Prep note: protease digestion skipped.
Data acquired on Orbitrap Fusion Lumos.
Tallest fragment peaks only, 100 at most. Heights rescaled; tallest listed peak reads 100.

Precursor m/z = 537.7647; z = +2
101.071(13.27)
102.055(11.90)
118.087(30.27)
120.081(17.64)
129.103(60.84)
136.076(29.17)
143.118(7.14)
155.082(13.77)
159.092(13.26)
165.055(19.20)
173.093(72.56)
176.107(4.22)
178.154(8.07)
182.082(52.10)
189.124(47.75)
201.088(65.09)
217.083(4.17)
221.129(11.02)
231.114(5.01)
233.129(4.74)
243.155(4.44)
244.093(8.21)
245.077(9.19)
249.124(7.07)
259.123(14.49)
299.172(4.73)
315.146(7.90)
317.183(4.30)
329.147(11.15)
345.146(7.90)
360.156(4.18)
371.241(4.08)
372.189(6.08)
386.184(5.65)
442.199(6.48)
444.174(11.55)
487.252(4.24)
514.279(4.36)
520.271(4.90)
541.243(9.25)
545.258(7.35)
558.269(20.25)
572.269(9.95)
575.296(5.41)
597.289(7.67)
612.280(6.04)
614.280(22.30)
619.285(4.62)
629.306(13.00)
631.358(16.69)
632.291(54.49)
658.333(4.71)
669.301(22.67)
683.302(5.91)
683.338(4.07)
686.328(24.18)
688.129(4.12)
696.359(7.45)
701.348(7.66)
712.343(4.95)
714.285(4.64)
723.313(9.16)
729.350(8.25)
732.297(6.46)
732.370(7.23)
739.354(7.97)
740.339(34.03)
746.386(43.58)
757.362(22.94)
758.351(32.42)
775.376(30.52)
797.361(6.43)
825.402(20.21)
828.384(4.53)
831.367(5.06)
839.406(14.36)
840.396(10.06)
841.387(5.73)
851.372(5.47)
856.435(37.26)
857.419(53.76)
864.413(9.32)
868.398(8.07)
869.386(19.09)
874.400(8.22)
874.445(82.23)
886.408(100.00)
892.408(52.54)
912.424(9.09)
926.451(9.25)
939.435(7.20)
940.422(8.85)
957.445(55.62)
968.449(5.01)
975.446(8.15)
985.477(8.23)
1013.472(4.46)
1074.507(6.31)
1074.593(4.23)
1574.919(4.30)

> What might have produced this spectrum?
AEQDKWQAV, probability 99%

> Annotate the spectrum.
Q immonium 101.071 | E immonium 102.055 | y(1) 118.087 | W immonium 159.092 | a(2) 173.093 | y(2) 189.124 | b(2) 201.088 | QD internal 244.093 | y(3)-H2O 299.172 | WQ internal 315.146 | y(3) 317.183 | b(3) 329.147 | QDK internal 372.189 | WQA internal 386.184 | b(4) 444.174 | KWQA internal 514.279 | QDKW internal 558.269 | b(5) 572.269 | y(5) 631.358 | b(6)-H2O 740.339 | y(6) 746.386 | b(6) 758.351 | y(7)-H2O 856.435 | y(7)-NH3 857.419 | b(7)-H2O 868.398 | b(7)-NH3 869.386 | y(7) 874.445 | b(7) 886.408 | b(8)-H2O 939.435 | b(8)-NH3 940.422 | b(8) 957.445 | y(8)-H2O 985.477

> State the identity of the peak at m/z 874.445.
Ion y(7) is the peak at m/z 874.445: the last 7 residues (QDKWQAV), charge 1+.